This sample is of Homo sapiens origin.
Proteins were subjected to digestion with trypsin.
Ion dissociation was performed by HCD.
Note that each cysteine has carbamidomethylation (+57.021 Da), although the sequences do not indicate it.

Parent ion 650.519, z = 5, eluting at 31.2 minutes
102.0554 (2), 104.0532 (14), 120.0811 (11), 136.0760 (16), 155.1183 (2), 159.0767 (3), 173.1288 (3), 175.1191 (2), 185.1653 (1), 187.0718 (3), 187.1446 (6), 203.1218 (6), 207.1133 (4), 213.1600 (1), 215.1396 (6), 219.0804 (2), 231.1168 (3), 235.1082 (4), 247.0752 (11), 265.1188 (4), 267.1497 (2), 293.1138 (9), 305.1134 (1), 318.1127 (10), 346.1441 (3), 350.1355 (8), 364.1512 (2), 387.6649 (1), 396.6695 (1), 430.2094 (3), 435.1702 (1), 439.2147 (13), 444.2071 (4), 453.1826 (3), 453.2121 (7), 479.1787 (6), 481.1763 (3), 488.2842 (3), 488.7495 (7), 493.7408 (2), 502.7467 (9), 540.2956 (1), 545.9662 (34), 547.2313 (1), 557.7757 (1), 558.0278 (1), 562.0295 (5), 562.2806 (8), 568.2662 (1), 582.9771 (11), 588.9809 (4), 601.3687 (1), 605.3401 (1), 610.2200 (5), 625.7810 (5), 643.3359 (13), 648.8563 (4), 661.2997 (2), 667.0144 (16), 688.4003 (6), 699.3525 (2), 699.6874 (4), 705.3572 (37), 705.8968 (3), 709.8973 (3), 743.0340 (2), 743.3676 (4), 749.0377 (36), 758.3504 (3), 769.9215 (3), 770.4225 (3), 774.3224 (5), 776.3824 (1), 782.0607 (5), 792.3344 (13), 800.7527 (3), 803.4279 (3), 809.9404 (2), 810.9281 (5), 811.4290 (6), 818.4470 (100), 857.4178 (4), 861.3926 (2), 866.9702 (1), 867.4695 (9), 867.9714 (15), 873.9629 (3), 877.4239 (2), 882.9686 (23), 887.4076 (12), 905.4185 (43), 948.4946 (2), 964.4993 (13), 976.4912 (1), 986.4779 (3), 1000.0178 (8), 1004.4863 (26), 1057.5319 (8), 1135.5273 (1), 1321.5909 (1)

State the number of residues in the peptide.
The peptide has 28 residues.

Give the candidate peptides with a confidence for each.
FFDHSGTLVMDAYEPEISRLHDSLAIER - 99%

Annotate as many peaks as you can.
  102.06 imm E
  104.05 imm M
  120.08 imm F
  136.08 imm Y
  159.08 int. GT
  175.12 y1
  185.17 int. LV-CO
  187.07 int. DA
  187.14 int. TL-CO
  203.12 int. VM-CO
  207.11 int. AY-CO
  213.16 int. LV
  215.14 int. TL
  219.08 int. MD-CO
  231.12 int. VM
  235.11 int. AY
  247.08 int. MD
  265.12 int. YE-CO
  267.15 a2
  293.11 int. YE
  318.11 int. MDA
  346.14 b6++
  350.14 int. DAY
  364.15 int. AYE
  387.66 b7-H2O++
  396.67 b7++
  444.21 b8-H2O++
  453.21 b8++
  479.18 int. DAYE
  481.18 int. MDAY
  488.28 y4
  493.74 b9-H2O++
  502.75 b9++
  545.97 y14+++
  547.23 b4
  568.27 b10++
  588.98 y15+++
  601.37 y5
  605.34 y10++
  625.78 b11++
  643.34 y16+++
  648.86 y11++
  661.30 b12++
  667.01 y17+++
  688.40 y6
  705.36 y18+++
  749.04 y19+++
  769.92 y13++
  770.42 y13++ isotope
  774.32 b7-H2O
  782.06 y20+++
  792.33 b7
  803.43 y7
  809.94 y14-NH3++
  818.45 y14++
  873.96 y15-H2O++
  877.42 a8
  882.97 y15++
  887.41 b8-H2O
  905.42 b8
  964.50 y16++
  976.49 a9
  986.48 b9-H2O
  1000.02 y17++
  1004.49 b9
  1057.53 y18++
  1135.53 b10
  1321.59 b12

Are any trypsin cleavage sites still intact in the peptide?
Yes; the enzyme missed 1, after R19.

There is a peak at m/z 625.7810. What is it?
m/z 625.7810 = b11++; the first 11 residues (FFDHSGTLVMD), charge 2+.

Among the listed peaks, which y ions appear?
y1, y4, y5, y6, y7, y10, y11, y13, y14, y15, y16, y17, y18, y19 and y20.

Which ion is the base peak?
The annotation at m/z 818.4470 is y14++, which stands for the last 14 residues (PEISRLHDSLAIER), charge 2+.